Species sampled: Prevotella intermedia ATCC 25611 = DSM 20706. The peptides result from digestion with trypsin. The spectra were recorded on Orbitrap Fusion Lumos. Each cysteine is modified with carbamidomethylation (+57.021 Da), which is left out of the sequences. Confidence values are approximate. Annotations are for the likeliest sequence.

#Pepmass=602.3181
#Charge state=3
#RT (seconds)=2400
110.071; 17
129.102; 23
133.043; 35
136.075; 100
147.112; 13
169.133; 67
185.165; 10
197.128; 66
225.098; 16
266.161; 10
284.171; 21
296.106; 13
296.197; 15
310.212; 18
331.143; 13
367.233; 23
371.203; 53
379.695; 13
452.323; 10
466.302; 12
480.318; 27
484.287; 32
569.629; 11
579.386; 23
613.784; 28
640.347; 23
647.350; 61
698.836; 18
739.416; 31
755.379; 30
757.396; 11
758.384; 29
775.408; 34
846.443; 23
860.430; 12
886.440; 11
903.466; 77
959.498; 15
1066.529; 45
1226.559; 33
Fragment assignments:
136.075 → immonium Y
903.466 → y8+
169.133 → a2+
197.128 → b2+
647.350 → y5+
371.203 → y3+
1066.529 → y9+
133.043 → immonium C(cam)
775.408 → y6+
1226.559 → y10+
484.287 → y4+
739.416 → b7+
755.379 → y13++
758.384 → y6-NH3+
613.784 → y10++
480.318 → int PVLGI
846.443 → y7+
640.347 → int PVLGIC
129.102 → y1-H2O+
367.233 → int PVLG
579.386 → b6+
284.171 → y2+
310.212 → int PVL
698.836 → y12++
110.071 → immonium H
225.098 → int SH
959.498 → b9+
296.197 → b3+
379.695 → y6-NH3++
331.143 → int GIC
147.112 → y1+
466.302 → b5+
886.440 → y8-NH3+
757.396 → y6-H2O+
266.161 → y2-H2O+
Proposed sequence: VPVLGICYGAQYISHK, very strong
Formula: C83H129N21O22S
Calculated mass: 1803.9342 Da
Precursor mass error: -0.9 ppm
Intensity explained: 95%
Backbone bonds with an ion: 14 of 15
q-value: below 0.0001
From protein: GMP synthase [glutamine-hydrolyzing] (guaA, A0A2D3LLC2)
Residues: 72-87
Order not shown by the fragments: V1-P2